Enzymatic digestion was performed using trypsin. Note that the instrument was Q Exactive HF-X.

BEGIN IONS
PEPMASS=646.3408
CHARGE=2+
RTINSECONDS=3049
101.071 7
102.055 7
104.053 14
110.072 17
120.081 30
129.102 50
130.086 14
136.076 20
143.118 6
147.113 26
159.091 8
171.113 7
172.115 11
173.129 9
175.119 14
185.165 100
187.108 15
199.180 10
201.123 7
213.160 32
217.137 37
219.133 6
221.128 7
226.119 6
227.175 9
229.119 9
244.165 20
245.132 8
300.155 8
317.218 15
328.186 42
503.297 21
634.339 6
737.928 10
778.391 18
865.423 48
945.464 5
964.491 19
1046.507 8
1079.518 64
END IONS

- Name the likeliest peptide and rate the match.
  VIDVSGSMWGIK - 99%

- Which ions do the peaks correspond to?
  104.053: M immonium; 129.102: y1-H2O; 130.086: y1-NH3; 143.118: internal-GI-CO; 147.113: y1; 159.091: W immonium; 171.113: internal-GI; 185.165: a2; 187.108: internal-VS; 201.123: internal-ID-CO; 213.160: b2; 229.119: internal-ID; 317.218: y3; 328.186: b3; 503.297: y4; 634.339: y5; 778.391: y7; 865.423: y8; 964.491: y9; 1079.518: y10

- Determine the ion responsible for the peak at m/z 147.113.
  Peak at m/z 147.113, assigned y1: the last residue (K), charge 1+.

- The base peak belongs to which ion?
  At m/z 185.165 the ion is a2, which denotes the first 2 residues (VI), charge 1+, minus CO.